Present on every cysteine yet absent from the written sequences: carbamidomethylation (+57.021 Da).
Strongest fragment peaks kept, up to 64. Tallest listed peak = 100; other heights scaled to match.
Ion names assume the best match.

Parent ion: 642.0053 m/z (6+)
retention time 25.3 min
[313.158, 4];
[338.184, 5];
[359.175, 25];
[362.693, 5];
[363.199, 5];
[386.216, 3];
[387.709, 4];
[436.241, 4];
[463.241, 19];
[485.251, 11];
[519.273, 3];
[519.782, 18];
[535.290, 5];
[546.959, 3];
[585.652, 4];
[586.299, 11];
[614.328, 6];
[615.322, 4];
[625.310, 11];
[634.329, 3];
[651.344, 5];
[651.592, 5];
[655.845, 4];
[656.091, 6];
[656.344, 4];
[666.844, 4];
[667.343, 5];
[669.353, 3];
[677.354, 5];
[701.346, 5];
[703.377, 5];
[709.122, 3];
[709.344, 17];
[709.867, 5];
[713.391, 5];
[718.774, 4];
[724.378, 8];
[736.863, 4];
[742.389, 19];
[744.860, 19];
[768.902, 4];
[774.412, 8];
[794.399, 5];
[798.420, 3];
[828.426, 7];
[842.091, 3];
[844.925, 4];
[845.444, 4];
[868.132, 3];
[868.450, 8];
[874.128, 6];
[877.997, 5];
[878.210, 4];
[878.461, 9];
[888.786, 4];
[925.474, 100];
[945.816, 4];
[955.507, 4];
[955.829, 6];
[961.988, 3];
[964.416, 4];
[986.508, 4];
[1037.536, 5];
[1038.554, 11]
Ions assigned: y2 +YR = 338.184, y3 +F = 485.251, y4 +T = 586.299, y6 +VG = 742.389, y8 +PF = 986.508, y24 3+ = 888.786, y5-H2O = 625.310, y5-H2O 2+ = 313.158, y6-H2O = 724.378, y6-H2O 2+ = 362.693, internal-PPPAAT = 535.290
Candidate: VAAPPPAATPAAPAPAAEKPVEKPGHQVTSPFVGTFYR with a sodium ion in place of a proton (+21.982 Da) (unlocalised)
Certainty: 0.40
Alternatives: something else, 0.60
Observed mass: 3845.988 Da

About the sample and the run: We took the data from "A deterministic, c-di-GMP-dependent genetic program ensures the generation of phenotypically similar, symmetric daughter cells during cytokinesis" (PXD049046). The sample was prepared from Myxococcus xanthus. Sample details: material: cells; treatment: biotin 100 µM and cephalexin 35 µg/ml; time: 4 h; medium: 1% CTT liquid medium; extract: streptavidin enrichment of biotinylated proteins, on-bead tryptic digest. Enzymatic digestion was performed using trypsin. Instrument and fragmentation method: Orbitrap Exploris 480, HCD.